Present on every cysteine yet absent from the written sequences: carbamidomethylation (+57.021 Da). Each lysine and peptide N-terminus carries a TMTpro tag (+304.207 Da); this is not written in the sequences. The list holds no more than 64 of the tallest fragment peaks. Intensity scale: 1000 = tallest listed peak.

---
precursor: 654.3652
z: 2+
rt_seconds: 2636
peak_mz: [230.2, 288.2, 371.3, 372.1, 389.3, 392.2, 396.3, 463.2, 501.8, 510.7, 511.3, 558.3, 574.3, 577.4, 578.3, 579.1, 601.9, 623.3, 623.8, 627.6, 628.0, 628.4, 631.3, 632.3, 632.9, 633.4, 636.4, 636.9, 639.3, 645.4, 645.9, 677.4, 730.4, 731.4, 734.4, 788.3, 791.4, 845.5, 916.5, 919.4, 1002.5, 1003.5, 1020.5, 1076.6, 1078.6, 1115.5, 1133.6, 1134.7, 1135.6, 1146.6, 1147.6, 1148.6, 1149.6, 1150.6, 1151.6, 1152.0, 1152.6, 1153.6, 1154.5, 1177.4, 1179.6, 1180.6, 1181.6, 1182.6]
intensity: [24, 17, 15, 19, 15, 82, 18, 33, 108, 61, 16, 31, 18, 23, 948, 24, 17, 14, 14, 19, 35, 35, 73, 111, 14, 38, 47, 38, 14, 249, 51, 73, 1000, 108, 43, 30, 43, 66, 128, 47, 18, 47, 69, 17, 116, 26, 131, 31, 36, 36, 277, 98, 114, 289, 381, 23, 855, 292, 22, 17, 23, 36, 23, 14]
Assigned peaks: y2 288.2, y3 389.3, y6 631.3, y7 730.4, y8 845.5, y9 916.5, b1 392.2, b2 463.2, b3 578.3, b4 677.4, b5 734.4, b6 791.4, b7 919.4, b8 1020.5, b9 1133.6, b8-H2O 1002.5, b8-NH3 1003.5, b9-H2O 1115.5, prec-H2O^2 645.4, b3 isotope 579.1, y7 isotope 731.4, b9 isotope 1134.7
Ranking:
1. SADVGGQTLR [almost certain]
Elemental formula: C48[13C]7H95N15[15N]2O19; Share of listed intensity explained: 48%; Protein: N5,N10-methylenetetrahydromethanopterin reductase-related protein (KY5_6757, A0A291QK15); Residues: 128-137; Order not fixed by the main ion series: none

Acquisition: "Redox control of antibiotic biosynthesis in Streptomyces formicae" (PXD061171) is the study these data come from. Sample: Streptomyces formicae. Biomass from SFM agar (5 days, cellophane) lysed in SDS, chloroform/methanol precipitation, trypsin digestion in SDC, TMT16plex labelling, pooled, high-pH reversed-phase fractionation, LC-MS/MS on Orbitrap Eclipse. The sample: material: whole-cell biomass; medium: SFM agar; time: 5 days growth. The peptides result from digestion with trypsin. Instrument: Orbitrap Eclipse; fragmentation: CID. MS2 resolution: low (0.5 m/z tolerance).